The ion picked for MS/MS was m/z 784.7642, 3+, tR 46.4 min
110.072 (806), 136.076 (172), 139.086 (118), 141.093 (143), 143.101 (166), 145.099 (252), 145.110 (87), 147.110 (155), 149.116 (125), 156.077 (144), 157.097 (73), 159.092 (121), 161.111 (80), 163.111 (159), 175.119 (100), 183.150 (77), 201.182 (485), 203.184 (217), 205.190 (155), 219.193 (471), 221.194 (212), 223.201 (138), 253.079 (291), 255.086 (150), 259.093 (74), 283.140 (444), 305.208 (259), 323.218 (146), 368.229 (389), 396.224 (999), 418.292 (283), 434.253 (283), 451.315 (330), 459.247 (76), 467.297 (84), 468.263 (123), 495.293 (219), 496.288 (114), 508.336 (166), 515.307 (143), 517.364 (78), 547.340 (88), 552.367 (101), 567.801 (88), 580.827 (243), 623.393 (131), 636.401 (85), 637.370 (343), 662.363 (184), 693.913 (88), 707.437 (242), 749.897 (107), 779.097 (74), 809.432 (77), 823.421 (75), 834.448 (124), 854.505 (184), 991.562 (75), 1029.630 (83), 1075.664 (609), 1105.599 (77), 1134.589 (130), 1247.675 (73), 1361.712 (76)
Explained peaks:
* 451.32 = y1 +K[iTRAQ8plex]
* 508.34 = y2 +G
* 636.40 = y3 +Q
* 707.44 = y4 +A
* 854.51 = y5 +F
* 991.56 = y6 +H
* 496.29 = y6++
* 1105.60 = y7 +N
* 434.25 = b1 +[iTRAQ8plex]-E
* 547.34 = b2 +I
* 662.36 = b3 +D
* 834.45 = b5 +TA
* 1134.59 = b8 +TQA
* 1247.68 = b9 +L
* 1361.71 = b10 +N
* 749.90 = b11++ +H
* 823.42 = b12++ +F
* 779.10 = prec-NH3+++
* 110.07 = immonium H
Match: [iTRAQ8plex]-EIDTATQALNHFAQGK[iTRAQ8plex] (99%)
Mods: an iTRAQ 8-plex tag on the N-terminus and an iTRAQ 8-plex tag on K16 | Chemical formula: C89[13C]14H166N28[15N]2O32 | Share of listed intensity explained: 26% | Backbone bonds with an ion: 12 of 15 | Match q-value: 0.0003

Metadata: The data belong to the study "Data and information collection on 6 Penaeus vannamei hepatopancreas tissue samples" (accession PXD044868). The sample was prepared from Penaeus vannamei. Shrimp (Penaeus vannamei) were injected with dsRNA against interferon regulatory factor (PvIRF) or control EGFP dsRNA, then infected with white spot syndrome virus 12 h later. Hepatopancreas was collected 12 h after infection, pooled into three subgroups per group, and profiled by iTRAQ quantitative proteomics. Experimental condition: material: hepatopancreas; treatment: white spot syndrome virus infection; time: 12 h post infection. Protein digestion was performed with trypsin. Instrument | Q Exactive HF.